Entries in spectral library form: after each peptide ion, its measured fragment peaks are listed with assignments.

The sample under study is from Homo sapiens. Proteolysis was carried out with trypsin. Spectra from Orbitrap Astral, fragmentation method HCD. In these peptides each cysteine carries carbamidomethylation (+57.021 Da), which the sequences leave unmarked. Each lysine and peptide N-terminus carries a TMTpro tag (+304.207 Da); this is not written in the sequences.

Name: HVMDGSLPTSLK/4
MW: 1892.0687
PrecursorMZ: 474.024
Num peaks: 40
110.070 17 imm H
136.075 24
155.117 8
173.128 7
181.096 10
207.642 11
221.639 12 b(1)++
240.134 6
271.174 16 b(2)++
336.693 9 b(3)++
388.288 11
394.208 10 b(4)++
394.712 11
420.757 7
422.718 18 b(5)++
442.273 37 b(1)
451.319 100 y(1)
452.239 11
457.228 72 b(6)-H2O++
465.763 6
466.233 30 b(6)++
480.284 6
508.778 11
513.770 16 b(7)-H2O++
522.773 7 b(7)++
541.339 21 b(2)
598.332 8
619.870 8
642.752 8
647.328 7
651.436 7 y(3)
666.870 13
683.180 6
719.567 7
720.454 7
779.287 17
796.960 9
913.451 6 b(6)-H2O
931.469 6 b(6)
1044.548 12 b(7)
Est. probability: 0.99

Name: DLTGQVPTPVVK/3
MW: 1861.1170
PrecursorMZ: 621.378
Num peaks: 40
169.133 43 internal VP-CO
171.112 21 internal PT-CO
181.097 9 internal PT-H2O
186.086 10 internal GQ
197.128 31 internal VP
199.107 14 internal PT
209.091 14
230.170 7
233.180 4
296.195 6 internal PVV
298.176 4 internal VPT
305.213 9 cleaved tag
308.684 15
337.194 8
345.707 6
373.758 36 y(4)++
420.241 19 b(1)
451.320 58 y(1)
533.326 19 b(2)
538.349 8
549.383 5
550.388 74 y(2)
615.374 7 p-H2O+++
634.373 30 b(3)
649.455 17 y(3)
691.395 23 b(4)
703.407 12
708.421 16
746.509 49 y(4)
791.459 24 a(5)
816.491 4
818.446 9
819.451 100 b(5)
847.559 6 y(5)
857.541 12
890.525 9 a(6)
918.517 36 b(6)
944.608 23 y(6)
1080.570 4
1085.592 5
Est. probability: 0.99

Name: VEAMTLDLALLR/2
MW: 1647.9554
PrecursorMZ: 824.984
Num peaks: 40
158.092 5 y(1)-NH3
175.118 39 y(1)
230.171 16
233.183 5
271.177 12 y(2)-NH3
305.213 10 cleaved tag
376.287 18 a(1)
404.281 17 b(1)
461.211 6
533.321 12 b(2)
585.405 100 y(5)
604.358 14 b(3)
664.875 6
700.429 8 y(6)
712.923 5
735.400 20 b(4)
800.953 6
817.423 7
817.480 5
818.441 8 b(5)-H2O
914.561 6 y(8)
923.917 18
931.530 7 b(6)-H2O
1003.032 5
1020.069 7
1064.560 27 b(7)
1116.643 14 y(10)
1120.592 6
1158.123 7
1159.146 5
1166.613 5
1245.685 27 y(11)
1416.807 7
1419.804 5
1469.804 6
1475.831 5
1486.842 6
1487.819 42
1491.838 15
1493.849 42
Est. probability: 0.99

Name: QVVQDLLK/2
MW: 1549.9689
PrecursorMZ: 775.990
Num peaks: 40
110.071 72
120.080 30
209.139 17
230.170 28
232.175 18
305.215 24 cleaved tag
345.211 10
405.279 21 a(1)
416.594 11
433.273 100 b(1)
442.228 10 internal VVQD
451.317 64 y(1)
504.347 12 a(2)
532.339 42 b(2)
532.568 24
532.814 14
564.401 37 y(2)
597.322 12
603.414 17 a(3)
618.414 17
631.412 52 b(3)
677.485 37 y(3)
705.349 14
747.449 13
748.427 11
759.472 12 b(4)
766.947 13
767.477 11 p-NH3++
770.720 12
792.521 12 y(4)
874.497 61 b(5)
920.573 13 y(5)
959.584 13 a(6)
987.577 36 b(6)
1019.636 11 y(6)
1100.657 13 b(7)
1199.611 14
1389.854 23
1390.841 18
1394.856 20
Est. probability: 0.99